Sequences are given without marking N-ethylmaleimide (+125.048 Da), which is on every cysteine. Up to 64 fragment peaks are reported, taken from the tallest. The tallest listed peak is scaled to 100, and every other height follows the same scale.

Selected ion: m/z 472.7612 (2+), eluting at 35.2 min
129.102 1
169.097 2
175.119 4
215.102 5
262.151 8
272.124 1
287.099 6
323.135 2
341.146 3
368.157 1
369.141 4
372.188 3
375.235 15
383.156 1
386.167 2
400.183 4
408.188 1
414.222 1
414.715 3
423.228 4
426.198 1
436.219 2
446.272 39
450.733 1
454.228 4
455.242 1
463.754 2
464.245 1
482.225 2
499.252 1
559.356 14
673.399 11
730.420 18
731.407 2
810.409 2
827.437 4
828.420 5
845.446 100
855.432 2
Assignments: y1 (175.12), b2 (215.10), y2 (262.15), b3 (272.12), N[Deamidated]GN internal (287.10), b4-H2O (368.16), b4-NH3 (369.14), y3 (375.24), b4 (386.17), N[Deamidated]GNL internal (400.18), y8-H2O^2+ (414.22), y8-NH3^2+ (414.72), y8^2+ (423.23), y4 (446.27), precursor-H2O^2+ (463.75), precursor-NH3^2+ (464.25), b5-NH3 (482.23), b5 (499.25), y5 (559.36), y6 (673.40), y7 (730.42), y8-H2O (827.44), y8-NH3 (828.42), y8 (845.45)
Peptide: VN[Deamidated]GNLALSR
Conf.: 99%
Chemical formula: C39H69N13O14
Precursor mass error: -0.9 ppm
Observed mass: 943.508 Da
Stretches of unproven order: none

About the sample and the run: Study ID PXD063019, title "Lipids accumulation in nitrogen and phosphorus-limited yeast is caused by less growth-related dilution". The study's record names Yarrowia lipolytica and Rhodotorula toruloides. Conditions of this sample: strain: IFO0880; material: cells; method: label-free data-dependent acquisition, Orbitrap Fusion Lumos. Enzymatic digestion was performed using trypsin. Fragmentation was carried out by HCD.